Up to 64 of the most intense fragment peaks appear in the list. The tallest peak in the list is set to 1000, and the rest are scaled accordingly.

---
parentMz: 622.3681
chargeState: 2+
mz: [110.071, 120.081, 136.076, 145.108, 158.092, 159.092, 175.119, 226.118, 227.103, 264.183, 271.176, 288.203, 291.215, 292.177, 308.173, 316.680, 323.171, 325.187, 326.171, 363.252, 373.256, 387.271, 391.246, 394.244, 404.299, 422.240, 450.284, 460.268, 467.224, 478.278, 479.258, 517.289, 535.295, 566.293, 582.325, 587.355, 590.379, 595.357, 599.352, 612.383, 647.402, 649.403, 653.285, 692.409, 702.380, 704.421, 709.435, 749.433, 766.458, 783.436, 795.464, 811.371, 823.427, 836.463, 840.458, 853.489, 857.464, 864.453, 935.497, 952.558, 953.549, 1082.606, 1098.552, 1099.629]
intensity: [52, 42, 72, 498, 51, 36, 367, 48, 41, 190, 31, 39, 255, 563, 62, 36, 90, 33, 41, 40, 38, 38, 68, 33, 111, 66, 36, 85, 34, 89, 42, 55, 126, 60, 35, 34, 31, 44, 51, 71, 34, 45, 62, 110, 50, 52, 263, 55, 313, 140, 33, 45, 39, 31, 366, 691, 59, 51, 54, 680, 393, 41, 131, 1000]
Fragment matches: 175.119 [y1], 288.203 [y2], 387.271 [y3], 612.383 [y5], 709.435 [y6], 766.458 [y7], 853.489 [y8], 952.558 [y9], 292.177 [b1], 391.246 [b2], 478.278 [b3], 535.295 [b4], 857.464 [b7], 158.092 [y1-NH3], 271.176 [y2-NH3], 595.357 [y5-NH3], 692.409 [y6-NH3], 749.433 [y7-NH3], 836.463 [y8-NH3], 460.268 [b3-H2O], 517.289 [b4-H2O], 264.183 [a1], 363.252 [a2], 450.284 [a3], 226.118 [int PQ], 323.171 [int PPQ], 325.187 [int PQV], 422.240 [int PPQV], 120.081 [F immonium], 145.108 [intact tag]
ID: [iTRAQ4plex]-FVSGPPQVIR
ID confidence: 99%
Explained intensity: 58% | Bond coverage: 8 of 9 | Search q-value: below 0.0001 | Protein match: Ethylmalonyl-CoA decarboxylase (Echdc1, Q9D9V3) | Protein's organism: Mus musculus | Neutral mass: 1242.722 Da

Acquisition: The origin of the sample is Mus musculus. Sample conditions: material: sperm; itraq mix: Cmtm4 knockout and wild type. Digestion enzyme: trypsin. Instrument of acquisition: Q Exactive.